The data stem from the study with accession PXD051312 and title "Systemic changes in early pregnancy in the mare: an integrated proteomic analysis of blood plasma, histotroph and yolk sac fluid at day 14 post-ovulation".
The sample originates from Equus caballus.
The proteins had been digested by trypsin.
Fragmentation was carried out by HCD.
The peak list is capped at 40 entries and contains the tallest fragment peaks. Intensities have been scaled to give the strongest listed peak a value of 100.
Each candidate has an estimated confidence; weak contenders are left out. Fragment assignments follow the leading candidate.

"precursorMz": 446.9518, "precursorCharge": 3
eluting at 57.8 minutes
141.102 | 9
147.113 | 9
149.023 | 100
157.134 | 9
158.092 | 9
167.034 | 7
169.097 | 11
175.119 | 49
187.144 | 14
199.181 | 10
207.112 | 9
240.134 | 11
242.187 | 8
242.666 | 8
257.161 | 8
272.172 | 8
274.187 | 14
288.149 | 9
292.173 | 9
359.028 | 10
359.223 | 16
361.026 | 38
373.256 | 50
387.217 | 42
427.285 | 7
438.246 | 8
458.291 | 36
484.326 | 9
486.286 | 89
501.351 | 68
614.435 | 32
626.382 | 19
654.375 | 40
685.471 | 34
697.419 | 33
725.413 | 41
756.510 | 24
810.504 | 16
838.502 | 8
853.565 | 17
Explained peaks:
141.102  internal PA-CO
158.092  y1-NH3
169.097  internal PA
175.119  y1
240.134  internal PAA
242.187  internal LK
242.666  y4-NH3++
257.161  y2-NH3
274.187  y2
288.149  b2
292.173  b5++
359.223  a3
373.256  y3
387.217  b3
427.285  y8++
458.291  a4
484.326  y4-NH3
486.286  b4
501.351  y4
614.435  y5
626.382  a6
654.375  b6
685.471  y6
697.419  a7
725.413  b7
756.510  y7
810.504  a8
838.502  b8
853.565  y8
Ranking:
- RMVVPAALKVVR (99%)
Precursor mass error: +0.5 ppm
Intensity explained: 77%
Source protein: Large ribosomal subunit protein uL13 (RPL13A, A0A9L0SLN1)
Position in protein: 117-128